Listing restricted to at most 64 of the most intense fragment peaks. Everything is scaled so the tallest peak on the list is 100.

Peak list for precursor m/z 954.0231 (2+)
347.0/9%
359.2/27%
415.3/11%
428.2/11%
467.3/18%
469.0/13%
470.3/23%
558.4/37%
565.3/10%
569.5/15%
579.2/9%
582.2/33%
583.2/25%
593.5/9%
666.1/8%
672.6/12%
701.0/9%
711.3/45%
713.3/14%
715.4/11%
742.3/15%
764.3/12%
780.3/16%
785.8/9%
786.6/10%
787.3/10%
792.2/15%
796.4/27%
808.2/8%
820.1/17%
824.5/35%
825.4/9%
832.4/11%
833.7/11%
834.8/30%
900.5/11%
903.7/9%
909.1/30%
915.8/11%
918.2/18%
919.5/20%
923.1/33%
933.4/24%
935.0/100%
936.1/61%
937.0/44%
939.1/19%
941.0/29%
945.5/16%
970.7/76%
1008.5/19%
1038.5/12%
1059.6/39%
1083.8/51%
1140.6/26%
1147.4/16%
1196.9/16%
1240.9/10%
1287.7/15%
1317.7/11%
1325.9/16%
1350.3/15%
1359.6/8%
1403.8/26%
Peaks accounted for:
- y5, 558.4
- y7 +DL, 786.6
- y9 +AI, 970.7
- y10 +I, 1083.8
- y11 +L, 1196.9
- y12 +E, 1325.9
- b4, 469.0
- b5 +I, 582.2
- b6 +E, 711.3
- b7 +L, 824.5
- b9 +IA, 1008.5
- y4-17, 470.3
- b5-17, 565.3
- b8-18, 919.5
- b13-17, 1403.8
- a7, 796.4
- b7 13C, 825.4
Matches:
1) [-17.0265]-QLEDIELIAIDLADKPK (prob. 0.99)
PTMs: cyclisation to pyroglutamate on the N-terminus | Calculated mass: 1906.0299 Da | Precursor error: +0.9 ppm | Intensity explained: 34% | Protein match: GST N-terminal domain-containing protein (KP509_26G020600, A0A8T2RK72) | Residues: 48-64 | Taxon: Ceratopteris richardii | Observed mass: 1906.032 Da | Residues whose order the peaks leave open: Q1-D4, D11-L12, A13-K17

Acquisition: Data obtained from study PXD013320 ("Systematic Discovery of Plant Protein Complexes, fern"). This sample is of Ceratopteris richardii origin. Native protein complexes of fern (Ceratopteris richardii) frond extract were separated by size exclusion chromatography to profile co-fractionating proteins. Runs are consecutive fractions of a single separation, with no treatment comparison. Recorded for this sample: run type: fraction series; material: frond extract; extract: native extract, size exclusion chromatography. Digested with trypsin. Instrument | Orbitrap Fusion. Fragment masses are of low resolution, good to about 0.5 m/z.